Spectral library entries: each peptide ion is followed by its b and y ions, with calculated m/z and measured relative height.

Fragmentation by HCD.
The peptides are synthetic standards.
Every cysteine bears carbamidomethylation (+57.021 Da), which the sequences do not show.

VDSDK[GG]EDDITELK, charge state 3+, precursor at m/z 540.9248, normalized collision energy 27
147.113 19 y1
215.103 60 b2
245.647 2 y4++
260.197 38 y2
302.135 3 b3
302.189 4 y5++
330.153 2 b5++
389.239 14 y3
394.675 3 b6++
417.162 4 b4
417.216 1 y7++
452.188 4 b7++
490.287 93 y4
509.702 6 b8++
602.806 38 y9++
603.371 26 y5
659.299 6 b5
660.320 22 y10++
703.836 90 y11++
718.398 39 y6
761.349 100 y12++
788.342 6 b6
833.425 53 y7
903.369 2 b7
962.468 38 y8
1018.396 18 b8
1131.480 1 b9
1204.606 2 y9
1319.633 1 y10

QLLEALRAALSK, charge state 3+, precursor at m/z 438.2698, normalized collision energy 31
147.113 27 y1
234.145 27 y2
242.150 5 b2
323.206 5 y6++
347.229 5 y3
379.748 10 y7++
415.266 71 y8++
418.266 3 y4
479.788 100 y9++
489.303 5 y5
536.330 94 y10++
540.332 1 b10++
583.848 10 b11++
592.872 10 y11++
645.404 2 y6
758.488 3 y7
829.525 9 y8
958.568 5 y9

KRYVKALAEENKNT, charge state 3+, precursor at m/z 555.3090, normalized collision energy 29
120.066 18 y1
234.108 26 y2
285.203 4 b2
338.219 35 b5++
362.203 10 y3
373.737 40 b6++
430.279 89 b7++
465.798 52 b8++
476.246 14 y4
530.319 32 b9++
547.335 14 b4
594.840 25 b10++
605.289 15 y5
651.862 31 b11++
675.430 31 b5
715.909 100 b12++
734.332 24 y6
746.467 28 b6
772.931 16 b13++
805.369 38 y7
859.551 6 b7
918.453 6 y8
930.588 5 b8
989.490 4 y9

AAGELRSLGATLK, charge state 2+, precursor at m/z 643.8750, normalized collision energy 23
143.081 7 b2
147.113 96 y1
260.197 70 y2
329.146 11 b4
361.245 41 y3
479.806 81 y9++
489.303 26 y5
514.280 52 b11++
570.822 22 b12++
598.331 15 b6
608.356 22 y12++
689.419 11 y7
798.447 15 b8
855.468 11 b9
926.505 30 b10
1027.553 78 b11
1140.637 100 b12

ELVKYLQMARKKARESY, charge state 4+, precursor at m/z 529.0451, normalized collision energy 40
182.081 33 y1
243.134 10 b2
269.113 6 y2
370.212 2 y9+++
377.198 2 y6++
519.296 4 y8++
538.794 22 b9++
548.628 4 y13+++
554.257 4 y4
554.815 32 y9++
591.326 14 y14+++
620.335 100 y10++
624.349 7 y15+++
625.294 14 y5
633.361 6 b5
684.364 84 y11++
740.906 70 y12++
753.389 9 y6
780.458 4 b13++
822.438 94 y13++
881.484 7 y7
886.485 17 y14++

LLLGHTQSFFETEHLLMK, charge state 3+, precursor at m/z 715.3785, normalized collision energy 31
147.113 51 y1
227.175 100 b2
278.153 50 y2
321.194 12 y5++
340.259 4 b3
382.227 3 b7++
391.237 37 y3
425.743 6 b8++
436.239 22 y7++
499.277 4 b9++
500.760 12 y8++
504.321 31 y4
534.340 16 b5
572.811 2 b10++
574.294 24 y9++
635.388 11 b6
637.332 4 b11++
641.380 51 y5
647.829 7 y10++
691.345 10 y11++
755.374 18 y12++
763.446 14 b7
770.423 33 y6
805.898 16 y13++
820.907 76 b14++
850.478 47 b8
871.471 81 y7
874.427 32 y14++
877.449 34 b15++
902.938 43 y15++
933.991 16 b16++
959.480 66 y16++
997.547 39 b9
999.511 5 b17++
1000.513 65 y8
1016.022 15 y17++
1144.615 16 b10
1147.582 48 y9
1273.658 9 b11
1294.650 13 y10
1374.705 3 b12
1381.682 18 y11
1503.748 11 b13
1509.741 11 y12
1610.788 14 y13
1640.807 3 b14

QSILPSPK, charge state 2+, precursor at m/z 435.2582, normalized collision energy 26
147.113 2 y1
214.629 1 y4++
216.098 6 b2
244.166 23 y2
271.171 4 y5++
329.182 3 b3
331.198 8 y3
428.250 100 y4
442.266 1 b4
541.334 27 y5
654.419 19 y6
741.451 10 y7

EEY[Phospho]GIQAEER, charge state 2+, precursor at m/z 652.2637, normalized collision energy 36
175.119 38 y1
259.092 12 b2
304.162 53 y2
433.204 27 y3
502.122 1 b3
504.241 81 y4
559.144 1 b4
632.300 100 y5
745.384 22 y6
802.405 62 y7
1045.435 25 y8

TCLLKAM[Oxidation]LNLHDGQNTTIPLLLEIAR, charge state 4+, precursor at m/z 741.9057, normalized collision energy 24
175.119 3 y1
262.086 4 b2
359.240 4 y3
375.170 3 b3
462.797 88 y8++
488.283 11 y4
519.340 5 y9++
575.952 4 b15+++
601.367 18 y5
609.634 5 b16+++
643.317 3 b17+++
713.363 4 b19+++
713.863 5 b12++
788.752 1 b21+++
806.403 5 b14++
827.535 5 y7
834.421 1 b7
863.424 8 b15++
869.461 1 b23+++
913.948 5 b16++
924.588 100 y8
964.472 26 b17++
1021.014 29 b18++
1037.672 5 y9
1126.082 1 b20++
1138.719 1 y10